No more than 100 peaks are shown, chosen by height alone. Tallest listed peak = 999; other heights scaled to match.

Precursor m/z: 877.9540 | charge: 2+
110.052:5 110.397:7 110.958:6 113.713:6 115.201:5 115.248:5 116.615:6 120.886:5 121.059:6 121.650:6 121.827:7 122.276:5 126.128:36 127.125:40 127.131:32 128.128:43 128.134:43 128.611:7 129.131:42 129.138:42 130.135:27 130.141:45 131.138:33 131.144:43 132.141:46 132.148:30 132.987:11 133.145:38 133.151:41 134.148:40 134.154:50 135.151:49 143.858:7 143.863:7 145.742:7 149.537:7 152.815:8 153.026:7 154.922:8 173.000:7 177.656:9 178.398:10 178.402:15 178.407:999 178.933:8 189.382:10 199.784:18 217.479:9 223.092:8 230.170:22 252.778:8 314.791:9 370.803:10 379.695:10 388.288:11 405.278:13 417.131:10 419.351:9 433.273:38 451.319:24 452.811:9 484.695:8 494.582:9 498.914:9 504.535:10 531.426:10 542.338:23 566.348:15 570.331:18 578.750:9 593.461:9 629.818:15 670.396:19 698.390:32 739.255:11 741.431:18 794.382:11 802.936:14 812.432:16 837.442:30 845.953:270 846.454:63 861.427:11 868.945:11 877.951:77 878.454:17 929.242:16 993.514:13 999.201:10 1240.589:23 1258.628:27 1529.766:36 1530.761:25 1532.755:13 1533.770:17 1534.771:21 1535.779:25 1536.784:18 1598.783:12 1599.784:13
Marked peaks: 451.319: y1 +K[TMTpro] | 566.348: y2 +D | 433.273: b1 +[TMTpro]-Q | 570.331: b2 +H | 698.390: b3 +Q | 812.432: b4 +N | 993.514: y6-CH4SO | 1258.628: y8-CH4SO | 1240.589: b8-CH4SO | 405.278: a1 | 542.338: a2 | 670.396: a3 | 845.953: prec-CH4SO++ | 868.945: prec-H2O++ | 877.951: prec++ | 126.128: reporter | 127.125: reporter | 127.131: reporter | 128.128: reporter | 128.134: reporter | 129.131: reporter | 129.138: reporter | 130.135: reporter | 130.141: reporter | 131.138: reporter | 131.144: reporter | 132.141: reporter | 132.148: reporter | 133.145: reporter | 133.151: reporter | 134.148: reporter | 134.154: reporter | 135.151: reporter | 846.454: prec-CH4SO++ iso1 | 878.454: prec++ iso1
Ranking:
1) [TMTpro]-QHQNTM[Oxidation]EDK[TMTpro] | 0.90
Mods: a TMTpro tag on the N-terminus, oxidation on M6 and a TMTpro tag on K9
Monoisotopic mass: 1753.8914 Da
Explained intensity: 45%
Bonds covered: 6 of 8
Organism: Homo sapiens
Order not fixed by the main ion series: T5-E7

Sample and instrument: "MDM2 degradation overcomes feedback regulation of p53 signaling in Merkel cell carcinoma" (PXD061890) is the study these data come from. The sample comes from Homo sapiens. Enzyme used for proteolysis: trypsin. The mass spectrometer used was Orbitrap Fusion Lumos, with HCD as the fragmentation method.